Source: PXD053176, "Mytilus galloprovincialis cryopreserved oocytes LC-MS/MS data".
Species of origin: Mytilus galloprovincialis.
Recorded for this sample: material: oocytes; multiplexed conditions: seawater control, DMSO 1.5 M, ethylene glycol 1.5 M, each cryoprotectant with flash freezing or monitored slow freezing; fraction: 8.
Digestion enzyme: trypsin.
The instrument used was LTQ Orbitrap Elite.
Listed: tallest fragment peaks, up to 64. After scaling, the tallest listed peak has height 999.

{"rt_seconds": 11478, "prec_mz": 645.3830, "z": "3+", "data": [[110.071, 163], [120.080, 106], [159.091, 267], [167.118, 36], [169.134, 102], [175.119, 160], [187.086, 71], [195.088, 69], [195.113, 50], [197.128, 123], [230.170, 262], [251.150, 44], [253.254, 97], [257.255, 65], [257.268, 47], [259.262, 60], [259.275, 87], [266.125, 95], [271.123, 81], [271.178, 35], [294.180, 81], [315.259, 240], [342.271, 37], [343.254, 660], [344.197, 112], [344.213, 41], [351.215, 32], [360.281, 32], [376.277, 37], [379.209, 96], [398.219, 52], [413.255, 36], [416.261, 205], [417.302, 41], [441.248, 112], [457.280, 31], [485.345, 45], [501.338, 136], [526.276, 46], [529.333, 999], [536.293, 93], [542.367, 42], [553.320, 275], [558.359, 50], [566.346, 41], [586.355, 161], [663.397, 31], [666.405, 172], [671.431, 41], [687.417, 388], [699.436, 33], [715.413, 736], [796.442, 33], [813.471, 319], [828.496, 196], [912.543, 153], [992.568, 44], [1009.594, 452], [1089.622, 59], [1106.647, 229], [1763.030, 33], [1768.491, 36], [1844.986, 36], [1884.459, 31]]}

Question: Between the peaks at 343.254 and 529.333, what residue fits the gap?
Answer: A difference of 186.079 is observed; it matches tryptophan (W), residue mass 186.079.

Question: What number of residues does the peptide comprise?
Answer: 14 residues in total.

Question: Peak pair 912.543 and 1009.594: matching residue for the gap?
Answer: The gap is 97.051, which matches proline (P), residue mass 97.053.

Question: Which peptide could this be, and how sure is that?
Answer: [TMT6plex]-IWWIPPVFLHGALR, 0.99

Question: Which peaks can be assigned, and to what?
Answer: 175.119 (y1 +R), 416.261 (y4 +GAL), 553.320 (y5 +H), 666.405 (y6 +L), 813.471 (y7 +F), 912.543 (y8 +V), 1009.594 (y9 +P), 1106.647 (y10 +P), 796.442 (y13(2+) +WWI), 343.254 (b1 +[TMT6plex]-I), 529.333 (b2 +W), 715.413 (b3 +W), 828.496 (b4 +I), 271.178 (y2-NH3), 536.293 (y5-NH3), 992.568 (y9-NH3), 1089.622 (y10-NH3), 315.259 (a1), 501.338 (a2), 687.417 (a3), 167.118 (PP-CO internal), 169.134 (PV-CO internal), 195.088 (HG internal), 195.113 (PP internal), 197.128 (PV internal), 251.150 (LH internal), 266.125 (HGA internal), 294.180 (PPV internal), 344.197 (PVF internal), 379.209 (LHGA internal), 398.219 (FLH internal), 441.248 (PPVF internal), 457.280 (PVFL internal), 110.071 (Imm-H), 120.080 (Imm-F), 159.091 (Imm-W), 230.170 (cleaved tag)

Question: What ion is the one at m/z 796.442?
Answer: The signal at m/z 796.442 corresponds to y13(2+), namely the last 13 residues (WWIPPVFLHGALR), charge 2+.